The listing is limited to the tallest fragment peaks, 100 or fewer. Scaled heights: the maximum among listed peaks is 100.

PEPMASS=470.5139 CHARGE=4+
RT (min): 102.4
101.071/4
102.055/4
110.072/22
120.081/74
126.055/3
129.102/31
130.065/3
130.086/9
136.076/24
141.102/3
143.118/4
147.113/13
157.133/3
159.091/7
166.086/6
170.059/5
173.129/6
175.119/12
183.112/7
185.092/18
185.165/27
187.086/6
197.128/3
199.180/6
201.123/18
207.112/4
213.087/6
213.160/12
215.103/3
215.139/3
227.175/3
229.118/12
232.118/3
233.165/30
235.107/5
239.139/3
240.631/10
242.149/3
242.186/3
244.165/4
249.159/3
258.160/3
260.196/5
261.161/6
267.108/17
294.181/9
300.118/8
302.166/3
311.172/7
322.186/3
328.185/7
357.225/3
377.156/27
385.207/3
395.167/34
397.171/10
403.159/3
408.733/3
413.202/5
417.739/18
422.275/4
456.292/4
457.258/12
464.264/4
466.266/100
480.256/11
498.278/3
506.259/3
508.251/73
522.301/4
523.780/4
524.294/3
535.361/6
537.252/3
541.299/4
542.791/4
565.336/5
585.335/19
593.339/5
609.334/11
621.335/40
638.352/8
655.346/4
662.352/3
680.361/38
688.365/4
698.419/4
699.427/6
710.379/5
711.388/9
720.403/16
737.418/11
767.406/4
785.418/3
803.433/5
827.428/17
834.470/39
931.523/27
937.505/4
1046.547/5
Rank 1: HEQILVLDPPSDLKFK
ID confidence: very high
Modified residues: none | Bond coverage: 13 of 15 | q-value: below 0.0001 | Protein: Vesicle-associated membrane protein-associated protein A (Vapa, Q9WV55) | Protein positions: 11-26 | Protein's organism: Mus musculus | Order not fixed by the main ion series: H1-E2, S11-D12
Annotation: 101.07 is imm(Q) | 102.06 is imm(E) | 110.07 is imm(H) | 120.08 is imm(F) | 129.10 is y1-H2O | 130.09 is y1-NH3 | 147.11 is y1 | 185.09 is int(PS) | 185.17 is int(LV-CO) | 199.18 is int(IL-CO) | 201.12 is int(LD-CO) | 213.09 is int(DP) | 213.16 is int(LV) | 227.18 is int(IL) | 229.12 is int(LD) | 242.15 is int(QI) | 242.19 is int(LK) | 267.11 is b2 | 294.18 is y2 | 300.12 is int(PSD) | 302.17 is b5-H2O 2+ | 311.17 is b5 2+ | 328.19 is int(VLD) | 377.16 is b3-H2O | 395.17 is b3 | 397.17 is int(DPPS) | 408.73 is b7-NH3 2+ | 413.20 is int(PSDL) | 417.74 is y7 2+ | 422.28 is y3 | 457.26 is y8-H2O 2+ | 466.27 is y8 2+ | 480.26 is a4 | 508.25 is b4 | 523.78 is y9 2+ | 535.36 is y4 | 541.30 is int(PSDLK) | 593.34 is a5 | 621.34 is b5 | 638.35 is int(PPSDLK) | 688.37 is int(PSDLKF) | 720.40 is b6 | 737.42 is y6 | 834.47 is y7 | 931.52 is y8 | 1046.55 is y9

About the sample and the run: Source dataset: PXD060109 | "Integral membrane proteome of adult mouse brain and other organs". Sample source (organism): Mus musculus. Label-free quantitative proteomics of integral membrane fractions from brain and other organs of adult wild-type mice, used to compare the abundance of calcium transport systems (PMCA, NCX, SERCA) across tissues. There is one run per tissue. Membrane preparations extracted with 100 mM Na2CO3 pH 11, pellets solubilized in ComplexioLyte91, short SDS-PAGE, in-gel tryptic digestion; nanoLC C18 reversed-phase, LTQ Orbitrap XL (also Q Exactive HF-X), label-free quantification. Sample conditions: genotype: wild type; material: lung; extract: integral membrane fraction (carbonate-extracted); time: adult. Digestion: trypsin.